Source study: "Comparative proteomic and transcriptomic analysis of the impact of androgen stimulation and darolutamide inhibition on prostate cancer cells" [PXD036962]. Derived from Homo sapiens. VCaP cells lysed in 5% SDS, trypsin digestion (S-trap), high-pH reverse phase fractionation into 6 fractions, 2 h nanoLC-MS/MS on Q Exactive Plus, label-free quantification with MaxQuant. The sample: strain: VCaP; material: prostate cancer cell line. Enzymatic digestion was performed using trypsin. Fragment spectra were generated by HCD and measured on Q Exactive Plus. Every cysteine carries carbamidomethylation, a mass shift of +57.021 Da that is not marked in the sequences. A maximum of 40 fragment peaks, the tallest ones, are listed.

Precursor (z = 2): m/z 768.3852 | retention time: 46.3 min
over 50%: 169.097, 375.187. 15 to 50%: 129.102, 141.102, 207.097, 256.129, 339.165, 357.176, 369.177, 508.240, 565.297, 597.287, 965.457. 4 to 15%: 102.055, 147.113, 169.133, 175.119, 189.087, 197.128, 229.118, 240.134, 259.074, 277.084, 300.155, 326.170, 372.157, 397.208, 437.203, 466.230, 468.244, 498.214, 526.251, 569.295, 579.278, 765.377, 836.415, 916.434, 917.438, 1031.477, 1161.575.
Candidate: EPVEAAPAAEPVPAST
P(correct): 99%
Theoretical neutral mass: 1534.7515 Da
Mass error: +2.8 ppm
Bonds covered: 8 of 15
Protein: ATP-dependent Clp protease proteolytic subunit, mitochondrial (CLPP, Q16740)
Location: 262-277
Organism: Homo sapiens
Ions assigned: {"y(2)": 207.097, "y(4)": 375.187, "b(3)": 326.170, "b(5)": 526.251, "b(6)": 597.287, "b(8)": 765.377, "b(9)": 836.415, "b(10)": 965.457, "b(12)": 1161.575, "y(2)-H2O": 189.087, "y(4)-H2O": 357.176, "b(4)-H2O": 437.203, "b(5)-H2O": 508.240, "b(6)-H2O": 579.278, "a(1)": 102.055, "a(6)": 569.295, "internal-AP-CO": 141.102, "internal-AP": 169.097, "internal-PV-CO": 169.133, "internal-PV": 197.128, "internal-VE": 229.118, "internal-AAP": 240.134, "internal-PAS": 256.129, "internal-VEA": 300.155, "internal-EAAP": 369.177, "internal-PVEA": 397.208, "internal-PAAEP": 466.230, "internal-PVEAA": 468.244, "internal-PVEAAP": 565.297}